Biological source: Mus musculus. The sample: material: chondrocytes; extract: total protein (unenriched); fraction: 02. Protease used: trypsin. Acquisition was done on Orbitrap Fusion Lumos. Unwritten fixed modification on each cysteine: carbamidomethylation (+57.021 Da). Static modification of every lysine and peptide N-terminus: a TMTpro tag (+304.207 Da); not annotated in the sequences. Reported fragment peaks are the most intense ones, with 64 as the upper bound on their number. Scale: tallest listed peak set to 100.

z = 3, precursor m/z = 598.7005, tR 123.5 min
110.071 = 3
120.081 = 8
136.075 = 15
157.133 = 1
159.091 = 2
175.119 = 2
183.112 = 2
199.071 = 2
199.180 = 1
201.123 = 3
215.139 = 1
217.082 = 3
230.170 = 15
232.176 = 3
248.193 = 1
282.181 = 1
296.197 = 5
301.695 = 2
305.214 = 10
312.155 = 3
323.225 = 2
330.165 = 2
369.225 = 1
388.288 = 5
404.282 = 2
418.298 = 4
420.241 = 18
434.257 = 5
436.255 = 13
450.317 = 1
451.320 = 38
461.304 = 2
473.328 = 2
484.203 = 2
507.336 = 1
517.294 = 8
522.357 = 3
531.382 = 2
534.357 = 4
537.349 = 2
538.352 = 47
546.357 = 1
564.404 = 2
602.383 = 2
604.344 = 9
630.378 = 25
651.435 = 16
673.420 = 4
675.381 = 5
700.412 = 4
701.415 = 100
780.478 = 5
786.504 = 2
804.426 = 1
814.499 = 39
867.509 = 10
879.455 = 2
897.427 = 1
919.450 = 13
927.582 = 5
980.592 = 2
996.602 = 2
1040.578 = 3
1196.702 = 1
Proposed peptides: {"DPLAILSEISK": "near certain, 99%"}
Molecular formula: C69[13C]14H142N14[15N]4O24
Matched intensity: 70%
Bonds covered: 10 of 10
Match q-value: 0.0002
Protein match: Cdc42-interacting protein 4 (Trip10, Q8CJ53)
Species: Mus musculus
Residues whose order the peaks leave open: none
Assignments:
mz,ion
183.11,internal-LS-H2O
199.07,internal-SE-H2O
201.12,internal-LS
217.08,internal-SE
282.18,internal-PLA
305.21,cleaved tag
312.16,internal-LSE-H2O
330.17,internal-LSE
420.24,b1
434.26,y5++
451.32,y1
517.29,b2
538.35,y2
602.38,a3
630.38,b3
651.44,y3
673.42,a4
701.42,b4
780.48,y4
786.50,a5
814.50,b5
867.51,y5
927.58,b6
980.59,y6
996.60,b7-H2O